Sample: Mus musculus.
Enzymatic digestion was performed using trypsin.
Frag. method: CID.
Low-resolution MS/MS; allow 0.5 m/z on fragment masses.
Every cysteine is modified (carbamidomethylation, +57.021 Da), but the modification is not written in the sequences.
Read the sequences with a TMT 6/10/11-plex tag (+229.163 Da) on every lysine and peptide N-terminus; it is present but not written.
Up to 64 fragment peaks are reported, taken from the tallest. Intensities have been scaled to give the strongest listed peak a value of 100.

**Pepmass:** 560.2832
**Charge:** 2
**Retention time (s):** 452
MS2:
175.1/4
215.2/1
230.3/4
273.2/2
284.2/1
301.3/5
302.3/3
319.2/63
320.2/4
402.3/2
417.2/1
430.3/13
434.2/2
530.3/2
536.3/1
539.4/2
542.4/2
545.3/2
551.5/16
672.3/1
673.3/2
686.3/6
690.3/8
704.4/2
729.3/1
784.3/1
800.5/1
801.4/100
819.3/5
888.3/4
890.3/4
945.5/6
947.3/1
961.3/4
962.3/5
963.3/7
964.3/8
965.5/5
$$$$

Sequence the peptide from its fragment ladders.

From precursor m/z 560.2832 and charge 2+, the neutral mass comes to 1118.552 Da.

y ladder as read from the C-terminus, with water plus a proton (19.018) as the base:
y1 175.1: +156.1 = R
y3 319.2: +144.1 = maybe G + S; order not shown
y ion 690.3: +371.1 = residues not identified by this step
y ion 819.3: +129.0 = E
The gap from the last y ion to the whole peptide (MH+) is 300.3, which corresponds to A with the terminal +229.16

b series, N-terminal residue first, counted from a proton (1.007):
b1 301.3: +300.3 = A with the terminal +229.16
b2 430.3: +129.0 = E
b4 686.3: +256.0 = maybe Q + Q
b5 801.4: +115.1 = D
b6 888.3: +86.9 = S
b7 945.5: +57.2 = G
MH+ less water exceeds the last b ion by 156.0, corresponding to R

Reading, N- to C-terminus: AE(256.0 Da)DSGR (unresolved stretches are given as masses).

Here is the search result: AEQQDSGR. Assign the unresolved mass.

256.0 Da is QQ, whose residues add up to 256.117.
Total: 1118.552 Da calculated, 1118.552 Da from the precursor.

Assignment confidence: 99%
Peak assignments: 175.1 y1; 319.2 y3; 690.3 y6; 819.3 y7; 301.3 b1; 430.3 b2; 686.3 b4; 801.4 b5; 888.3 b6; 945.5 b7; 545.3 y5-NH3; 273.2 a1; 402.3 a2; 530.3 a3; 551.5 prec-H2O^2